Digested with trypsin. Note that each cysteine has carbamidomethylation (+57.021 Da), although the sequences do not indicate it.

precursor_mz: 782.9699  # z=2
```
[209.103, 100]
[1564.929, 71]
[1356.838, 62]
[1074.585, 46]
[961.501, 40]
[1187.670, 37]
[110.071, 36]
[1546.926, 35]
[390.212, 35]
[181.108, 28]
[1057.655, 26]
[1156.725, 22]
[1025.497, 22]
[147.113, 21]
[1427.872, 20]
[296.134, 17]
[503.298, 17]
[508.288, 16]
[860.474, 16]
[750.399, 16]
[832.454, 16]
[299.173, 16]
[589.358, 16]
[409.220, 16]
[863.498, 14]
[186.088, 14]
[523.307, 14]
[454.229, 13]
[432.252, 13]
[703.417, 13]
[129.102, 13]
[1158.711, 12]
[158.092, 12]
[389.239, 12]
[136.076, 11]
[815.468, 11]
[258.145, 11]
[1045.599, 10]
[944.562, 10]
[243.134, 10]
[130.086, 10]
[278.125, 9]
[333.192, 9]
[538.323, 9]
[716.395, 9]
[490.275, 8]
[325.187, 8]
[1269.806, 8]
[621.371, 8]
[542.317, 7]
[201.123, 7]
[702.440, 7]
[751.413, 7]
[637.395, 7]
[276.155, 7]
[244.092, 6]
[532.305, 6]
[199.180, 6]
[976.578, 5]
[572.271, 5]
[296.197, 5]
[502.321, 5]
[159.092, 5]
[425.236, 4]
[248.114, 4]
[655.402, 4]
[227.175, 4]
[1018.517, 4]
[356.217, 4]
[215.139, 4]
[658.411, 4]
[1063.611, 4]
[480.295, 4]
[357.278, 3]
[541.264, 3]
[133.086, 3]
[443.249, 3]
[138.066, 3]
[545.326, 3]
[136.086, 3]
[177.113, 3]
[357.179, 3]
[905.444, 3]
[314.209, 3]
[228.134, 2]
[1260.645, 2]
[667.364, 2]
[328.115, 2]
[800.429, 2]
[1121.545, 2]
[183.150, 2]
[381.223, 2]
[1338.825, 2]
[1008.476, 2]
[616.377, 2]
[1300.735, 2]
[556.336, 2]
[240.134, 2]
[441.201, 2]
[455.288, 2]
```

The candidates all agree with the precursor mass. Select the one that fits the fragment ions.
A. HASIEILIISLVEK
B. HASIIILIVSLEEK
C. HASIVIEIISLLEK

C, namely HASIVIEIISLLEK. Per candidate, the matched b and y ions number 9 for A, 9 for B and 22 for C.

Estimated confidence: confident
Ions assigned: 110.071 -> imm(H) | 129.102 -> y1-H2O | 130.086 -> y1-NH3 | 147.113 -> y1 | 181.108 -> a2 | 199.180 -> internal-II-CO | 201.123 -> internal-SI | 209.103 -> b2 | 215.139 -> internal-IE-CO | 227.175 -> internal-II | 243.134 -> internal-IE | 258.145 -> y2-H2O | 276.155 -> y2 | 278.125 -> b3-H2O | 296.134 -> b3 | 296.197 -> internal-IIS-H2O | 314.209 -> internal-IIS | 356.217 -> internal-IEI | 381.223 -> a4 | 389.239 -> y3 | 409.220 -> b4 | 432.252 -> b8++ | 443.249 -> internal-EIIS | 455.288 -> internal-IVIE | 480.295 -> a5 | 490.275 -> b5-H2O | 502.321 -> y4 | 508.288 -> b5 | 523.307 -> b10-H2O++ | 532.305 -> b10++ | 589.358 -> y5 | 621.371 -> b6 | 702.440 -> y6 | 863.498 -> b8 | 944.562 -> y8 | 976.578 -> b9 | 1045.599 -> b10-H2O | 1057.655 -> y9 | 1063.611 -> b10 | 1156.725 -> y10 | 1269.806 -> y11 | 1338.825 -> y12-H2O | 1356.838 -> y12 | 1427.872 -> y13 | 1564.929 -> parent